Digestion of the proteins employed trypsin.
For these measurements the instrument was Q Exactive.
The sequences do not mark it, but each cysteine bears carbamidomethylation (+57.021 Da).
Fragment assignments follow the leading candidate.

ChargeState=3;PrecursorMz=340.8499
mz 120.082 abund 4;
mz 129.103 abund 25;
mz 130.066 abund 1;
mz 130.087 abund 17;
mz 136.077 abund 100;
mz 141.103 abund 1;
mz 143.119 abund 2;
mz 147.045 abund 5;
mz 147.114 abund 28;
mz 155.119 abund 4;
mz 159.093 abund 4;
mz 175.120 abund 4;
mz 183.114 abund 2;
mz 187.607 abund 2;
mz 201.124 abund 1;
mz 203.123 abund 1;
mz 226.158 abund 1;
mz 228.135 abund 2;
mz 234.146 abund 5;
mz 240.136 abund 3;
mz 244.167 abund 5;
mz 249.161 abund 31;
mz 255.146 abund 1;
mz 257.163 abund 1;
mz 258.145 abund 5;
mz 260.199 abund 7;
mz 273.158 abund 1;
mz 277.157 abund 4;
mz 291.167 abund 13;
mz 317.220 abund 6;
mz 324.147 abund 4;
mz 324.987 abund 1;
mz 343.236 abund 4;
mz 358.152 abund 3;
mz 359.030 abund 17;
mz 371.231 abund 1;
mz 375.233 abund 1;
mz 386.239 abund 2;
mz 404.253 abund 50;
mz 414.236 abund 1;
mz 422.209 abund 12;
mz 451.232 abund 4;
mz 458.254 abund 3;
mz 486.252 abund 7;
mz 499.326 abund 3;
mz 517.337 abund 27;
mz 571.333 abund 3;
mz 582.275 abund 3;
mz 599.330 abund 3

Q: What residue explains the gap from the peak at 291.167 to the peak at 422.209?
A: The gap comes to 131.042. The residue that fits is methionine (M), residue mass 131.040.

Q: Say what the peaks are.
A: y1+ = 147.114, y2+ = 234.146, y3+ = 291.167, y4+ = 422.209, b5+ = 486.252, b6+ = 599.330, y1-H2O+ = 129.103, y1-NH3+ = 130.087, y3-H2O+ = 273.158, a5+ = 458.254, GGI internal = 228.135, WGGG internal = 358.152, Imm-W = 159.093

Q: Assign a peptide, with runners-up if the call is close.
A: KWGGGIMGSK
Assignment confidence: very high
Next best: nothing close

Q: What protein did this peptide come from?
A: Large ribosomal subunit protein eL8z (RPL7AA, P49692), residues 227 to 236 (not unique: other genes encoding it, 5).

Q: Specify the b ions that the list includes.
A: b5 and b6.

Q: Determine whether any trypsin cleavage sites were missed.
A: After K1; 1 in total.